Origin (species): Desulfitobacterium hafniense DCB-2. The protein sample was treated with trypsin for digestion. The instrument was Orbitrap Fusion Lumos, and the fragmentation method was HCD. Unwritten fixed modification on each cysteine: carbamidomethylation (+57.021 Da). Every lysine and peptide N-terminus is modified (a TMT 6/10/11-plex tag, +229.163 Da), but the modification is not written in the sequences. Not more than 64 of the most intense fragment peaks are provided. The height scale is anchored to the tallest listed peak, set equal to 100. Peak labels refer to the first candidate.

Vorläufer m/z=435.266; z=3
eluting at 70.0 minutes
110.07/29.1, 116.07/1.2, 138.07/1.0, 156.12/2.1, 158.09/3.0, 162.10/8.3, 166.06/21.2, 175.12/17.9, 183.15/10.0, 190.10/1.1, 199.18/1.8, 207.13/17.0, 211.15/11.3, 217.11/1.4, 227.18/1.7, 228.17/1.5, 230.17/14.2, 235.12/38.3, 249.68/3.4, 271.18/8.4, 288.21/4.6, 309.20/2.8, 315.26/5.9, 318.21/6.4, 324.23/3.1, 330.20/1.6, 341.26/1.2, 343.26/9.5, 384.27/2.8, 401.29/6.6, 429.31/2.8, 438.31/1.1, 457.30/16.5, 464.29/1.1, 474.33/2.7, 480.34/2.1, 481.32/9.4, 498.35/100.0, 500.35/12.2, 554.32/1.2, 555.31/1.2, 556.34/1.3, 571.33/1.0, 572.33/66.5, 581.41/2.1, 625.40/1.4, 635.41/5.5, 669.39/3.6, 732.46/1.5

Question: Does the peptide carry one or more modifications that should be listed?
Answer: No, there is none to report.

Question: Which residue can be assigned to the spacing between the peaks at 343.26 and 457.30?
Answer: A difference of 114.04 is observed; it matches asparagine (N), residue mass 114.04.

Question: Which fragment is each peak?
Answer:
175.12  y1
288.21  y2
401.29  y3
498.35  y4
249.68  y4 2+
635.41  y5
318.21  y5 2+
732.46  y6
343.26  b1
457.30  b2
572.33  b3
669.39  b4
158.09  y1-NH3
271.18  y2-NH3
384.27  y3-NH3
480.34  y4-H2O
481.32  y4-NH3
554.32  b3-H2O
555.31  b3-NH3
556.34  b8-H2O 2+
315.26  a1
429.31  a2
183.15  internal PL-CO
199.18  internal LL-CO
207.13  internal PH-CO
211.15  internal PL
227.18  internal LL
235.12  internal PH
324.23  internal PLL
110.07  immonium H
230.17  tag ion

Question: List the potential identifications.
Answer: LNDPHPLLR 99%

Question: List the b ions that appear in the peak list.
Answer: b1, b2, b3 and b4.

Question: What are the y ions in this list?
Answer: y1, y2, y3, y4, y5 and y6.

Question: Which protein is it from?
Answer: UPF0182 protein DSY1630 (DSY1630, Q24X23), residues 366 to 374.

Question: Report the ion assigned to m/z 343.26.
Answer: Peak at m/z 343.26, assigned b1: the first residue (L), charge 1+.